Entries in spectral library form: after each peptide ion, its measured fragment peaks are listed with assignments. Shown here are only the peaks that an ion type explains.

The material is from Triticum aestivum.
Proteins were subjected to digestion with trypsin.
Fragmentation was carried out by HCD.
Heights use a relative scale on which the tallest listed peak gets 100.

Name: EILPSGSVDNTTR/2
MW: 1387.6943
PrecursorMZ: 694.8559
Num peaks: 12
112.087 15 imm R-17
157.109 8 y1-18
158.093 33 y1-17
175.119 100 y1
215.140 38 a2
243.135 18 b2
259.140 28 y2-17
276.169 6 y2
517.249 21 y10^2
849.402 13 y8
936.440 28 y9
1033.491 51 y10
Conf.: 0.99

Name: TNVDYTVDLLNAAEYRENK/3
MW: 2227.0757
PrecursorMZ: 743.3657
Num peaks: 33
129.103 40 y1-18
130.087 12 y1-17
136.076 40 imm Y
147.113 23 y1
173.092 13 AE-28 internal
173.129 14 TV-28 internal
188.104 10 a2
198.088 8 b2-18
199.072 9 b2-17
201.088 20 AE internal
201.124 19 TV internal
216.098 100 b2
229.118 9 DL internal
251.104 9 DY-28 internal
279.097 9 DY internal
298.138 7 b3-17
315.167 8 b3
316.150 16 TVD internal
362.135 12 DYT-18 internal
380.143 10 DYT internal
413.165 9 b4-17
479.214 11 VDYT internal
709.368 19 y5
718.364 9 y12^2
818.419 7 y14^2
838.407 13 y6
909.443 23 y7
980.482 23 y8
1077.507 11 y9-17
1094.526 49 y9
1207.612 28 y10
1320.683 9 y11
1435.716 18 y12
Conf.: 0.99

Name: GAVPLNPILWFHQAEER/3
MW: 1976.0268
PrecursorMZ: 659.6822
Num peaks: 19
110.072 9 imm H
120.081 100 imm F
129.066 3 b2
159.092 4 imm W
171.113 2 AV internal
175.120 8 y1
183.150 11 PL-28 internal
200.140 2 a3
211.145 11 PL internal
228.135 3 b3
325.188 8 b4
608.304 2 y9^2
632.298 3 y5
713.370 5 y11^2
769.361 5 y6
916.434 5 y7
1102.508 7 y8
1215.586 6 y9
1425.729 4 y11
Conf.: 0.99

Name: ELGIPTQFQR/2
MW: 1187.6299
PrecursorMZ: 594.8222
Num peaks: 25
112.087 2 imm R-17
120.081 16 imm F
143.118 23 LG-28 internal
158.092 2 y1-17
171.113 7 LG internal
175.119 13 y1
199.108 3 PT internal
215.140 22 a2
225.124 28 b2-18
243.135 9 b2
276.135 2 QF internal
282.146 6 b3-18
300.156 20 b3
303.178 2 y2
309.157 2 PTQ-18 internal
327.168 3 PTQ internal
388.707 7 y6^2
450.249 2 y3
474.238 2 PTQF internal
578.306 5 y4
679.352 6 y5
758.402 4 y6-18
759.383 8 y6-17
776.406 100 y6
946.512 15 y8
Conf.: 0.99

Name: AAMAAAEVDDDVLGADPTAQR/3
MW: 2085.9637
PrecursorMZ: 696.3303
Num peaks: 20
115.087 8 a2
143.082 7 b2
175.119 23 y1
244.095 5 GAD internal
274.123 11 b3
286.662 11 y5^2
345.160 12 b4
346.090 6 DDD internal
416.197 9 b5
445.155 6 VDDD internal
475.263 6 y4
487.236 7 b6
572.316 100 y5
616.274 11 b7
687.346 17 y6
715.346 10 b8
758.380 12 y7
815.403 59 y8
928.488 23 y9
1060.420 9 b11
Conf.: 0.99